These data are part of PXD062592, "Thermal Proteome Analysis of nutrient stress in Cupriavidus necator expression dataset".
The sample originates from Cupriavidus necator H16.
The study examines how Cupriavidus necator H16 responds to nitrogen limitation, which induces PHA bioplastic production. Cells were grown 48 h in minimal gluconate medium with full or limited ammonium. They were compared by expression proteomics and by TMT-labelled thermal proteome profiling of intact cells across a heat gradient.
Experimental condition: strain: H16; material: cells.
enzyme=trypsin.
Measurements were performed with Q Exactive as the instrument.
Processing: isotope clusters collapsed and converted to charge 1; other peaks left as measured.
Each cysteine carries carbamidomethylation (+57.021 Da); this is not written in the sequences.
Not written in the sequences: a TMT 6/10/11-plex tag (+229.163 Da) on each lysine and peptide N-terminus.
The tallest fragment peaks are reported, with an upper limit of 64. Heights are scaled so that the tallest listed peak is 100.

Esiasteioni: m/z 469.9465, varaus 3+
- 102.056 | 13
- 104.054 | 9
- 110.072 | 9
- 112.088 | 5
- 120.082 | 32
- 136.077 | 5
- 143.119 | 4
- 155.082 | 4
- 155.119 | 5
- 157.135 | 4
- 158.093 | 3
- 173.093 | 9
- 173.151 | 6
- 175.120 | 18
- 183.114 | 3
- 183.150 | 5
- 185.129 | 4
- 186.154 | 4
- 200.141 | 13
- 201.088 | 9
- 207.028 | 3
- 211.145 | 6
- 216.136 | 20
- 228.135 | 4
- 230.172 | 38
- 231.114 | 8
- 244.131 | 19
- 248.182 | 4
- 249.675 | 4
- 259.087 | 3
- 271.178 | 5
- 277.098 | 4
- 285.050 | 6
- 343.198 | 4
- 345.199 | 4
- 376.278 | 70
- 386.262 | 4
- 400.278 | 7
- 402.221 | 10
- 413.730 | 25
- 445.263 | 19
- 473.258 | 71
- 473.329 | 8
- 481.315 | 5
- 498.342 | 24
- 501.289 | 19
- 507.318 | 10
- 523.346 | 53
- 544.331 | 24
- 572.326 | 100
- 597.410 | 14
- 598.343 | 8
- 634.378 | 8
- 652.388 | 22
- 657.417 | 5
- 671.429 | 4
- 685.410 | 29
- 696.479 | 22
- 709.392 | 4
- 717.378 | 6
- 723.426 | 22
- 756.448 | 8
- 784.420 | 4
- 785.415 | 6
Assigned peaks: y1 376.278 | y2 523.346 | y3 652.388 | y4 723.426 | b1 345.199 | b2 402.221 | b3 473.258 | b4 572.326 | b5 685.410 | b6 756.448 | y3-H2O 634.378 | a3 445.263 | a4 544.331 | a5 657.417 | int IA-CO 157.135 | int AE-CO 173.093 | int IA 185.129 | int AE 201.088 | int GAV 228.135 | immonium E 102.056 | immonium F 120.082 | tag ion 230.172
Suggested sequence: DGAVIAEFK (99%)
Modified residues: only the fixed ones; Formula: C59[13C]8H108N12[15N]2O18; Monoisotopic mass: 1406.8175 Da; Precursor error: +0.1 ppm; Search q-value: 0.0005